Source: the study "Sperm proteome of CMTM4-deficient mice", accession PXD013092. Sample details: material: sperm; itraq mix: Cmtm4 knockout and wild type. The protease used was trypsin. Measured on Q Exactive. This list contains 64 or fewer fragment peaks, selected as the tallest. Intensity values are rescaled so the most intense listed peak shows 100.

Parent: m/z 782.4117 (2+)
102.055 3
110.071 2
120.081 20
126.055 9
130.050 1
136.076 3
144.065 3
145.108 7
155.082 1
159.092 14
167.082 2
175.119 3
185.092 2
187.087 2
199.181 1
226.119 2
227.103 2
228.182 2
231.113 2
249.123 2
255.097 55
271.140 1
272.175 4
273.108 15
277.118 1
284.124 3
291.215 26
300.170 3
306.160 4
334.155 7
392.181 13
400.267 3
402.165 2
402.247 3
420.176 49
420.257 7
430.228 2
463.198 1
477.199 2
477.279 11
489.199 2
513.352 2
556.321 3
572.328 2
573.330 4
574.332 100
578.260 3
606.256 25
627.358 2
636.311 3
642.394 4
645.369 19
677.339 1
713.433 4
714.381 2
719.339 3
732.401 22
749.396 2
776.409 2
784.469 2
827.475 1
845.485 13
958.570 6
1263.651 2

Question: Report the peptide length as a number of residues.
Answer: 12 amino acid residues.

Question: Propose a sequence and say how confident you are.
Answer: (+42.01)-TEFWLISAPGEK(+144.10)
Probability correct: 0.99

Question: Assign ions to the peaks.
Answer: 102.06 imm(E), 120.08 imm(F), 144.07 b1, 145.11 cleaved tag, 155.08 PG internal, 159.09 imm(W), 226.12 APG internal, 249.12 EF-CO internal, 255.10 b2-H2O, 272.18 WL-CO internal, 273.11 b2, 277.12 EF internal, 284.12 PGE internal, 291.22 y1, 300.17 WL internal, 306.16 FW-CO internal, 334.16 FW internal, 392.18 a3, 402.17 b3-H2O, 402.25 y2-H2O, 420.18 b3, 420.26 y2, 463.20 EFW internal, 477.28 y3, 556.32 y4-H2O, 574.33 y4, 578.26 a4, 606.26 b4, 627.36 y5-H2O, 645.37 y5, 719.34 b5, 732.40 y6, 827.48 y7-H2O, 845.49 y7, 958.57 y8

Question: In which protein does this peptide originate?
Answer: V-type proton ATPase subunit C 1 (Atp6v1c1, Q9Z1G3), residues 2 to 13.

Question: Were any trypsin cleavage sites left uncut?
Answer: It has none.

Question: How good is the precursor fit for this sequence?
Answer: Calculation gives m/z 782.4124, hence an error of -0.9 ppm.